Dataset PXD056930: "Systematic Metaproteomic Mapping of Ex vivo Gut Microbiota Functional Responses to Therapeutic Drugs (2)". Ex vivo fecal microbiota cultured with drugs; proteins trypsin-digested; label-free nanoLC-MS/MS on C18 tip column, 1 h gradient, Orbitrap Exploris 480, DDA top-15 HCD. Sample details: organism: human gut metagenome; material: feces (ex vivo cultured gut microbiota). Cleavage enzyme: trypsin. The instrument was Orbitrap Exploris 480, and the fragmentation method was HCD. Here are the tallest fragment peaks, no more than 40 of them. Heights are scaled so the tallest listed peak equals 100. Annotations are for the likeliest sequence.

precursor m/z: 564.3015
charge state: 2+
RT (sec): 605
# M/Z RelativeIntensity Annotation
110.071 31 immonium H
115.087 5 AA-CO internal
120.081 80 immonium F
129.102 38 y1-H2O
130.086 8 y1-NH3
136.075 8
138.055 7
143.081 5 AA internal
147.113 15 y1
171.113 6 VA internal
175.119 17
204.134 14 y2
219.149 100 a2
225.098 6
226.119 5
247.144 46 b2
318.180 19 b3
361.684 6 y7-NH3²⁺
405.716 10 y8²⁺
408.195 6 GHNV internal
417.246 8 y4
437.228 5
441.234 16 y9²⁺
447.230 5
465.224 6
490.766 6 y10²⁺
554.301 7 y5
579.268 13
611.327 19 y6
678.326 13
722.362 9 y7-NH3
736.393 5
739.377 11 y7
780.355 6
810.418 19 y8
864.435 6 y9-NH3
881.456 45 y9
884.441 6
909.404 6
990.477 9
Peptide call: FVAAQGHNVGK [0.99]
Modified residues: none; Chemical formula: C50H78N16O14; Mass error: +0.1 ppm; Backbone bonds with an ion: 9 of 10; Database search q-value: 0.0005; Observed mass: 1126.588 Da; Residues whose order the peaks leave open: N8-V9